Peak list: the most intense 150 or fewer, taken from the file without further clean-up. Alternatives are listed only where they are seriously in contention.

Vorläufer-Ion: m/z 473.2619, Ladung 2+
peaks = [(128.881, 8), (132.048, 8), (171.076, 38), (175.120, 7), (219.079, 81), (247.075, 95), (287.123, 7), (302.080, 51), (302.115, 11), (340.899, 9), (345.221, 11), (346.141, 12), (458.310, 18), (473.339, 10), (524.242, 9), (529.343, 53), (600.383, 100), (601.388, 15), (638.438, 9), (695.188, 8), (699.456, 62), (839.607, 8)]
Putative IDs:
1) DMVAAILGR [very strong]
Mods: none | Formula: C40H72N12O12S | Monoisotopic mass: 944.5113 Da | Matched intensity: 72% | Bond coverage: 6 of 8 | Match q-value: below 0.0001 | Source protein: UDP-N-acetylmuramoyl-tripeptide--D-alanyl-D-alanine ligase (murF, A0A3S6QSD3) | Protein's organism: Liquorilactobacillus hordei | Order not fixed by the main ion series: D1-M2, L7-G8
Fragment assignments:
175.120: y1
219.079: a2
247.075: b2
345.221: y3
346.141: b3
458.310: y4
529.343: y5
600.383: y6
601.388: y6+i
699.456: y7

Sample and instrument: Label-free proteomics of water kefir lactic acid bacteria (Lactobacillus nagelii and Lactobacillus hordei) grown alone or in co-culture with Saccharomyces cerevisiae, to predict metabolic exchange between bacteria and yeast. Cultures were grown in water kefir medium for 10 h in triplicate; this dataset holds a single-culture L. hordei run. Sample conditions: organism: Liquorilactobacillus hordei; strain: TMW 1.1822; material: whole culture cells; treatment: none (single culture); time: 10 hour; medium: water kefir medium. The protease used was trypsin. Mass spectrometer Q Exactive HF, fragmentation HCD.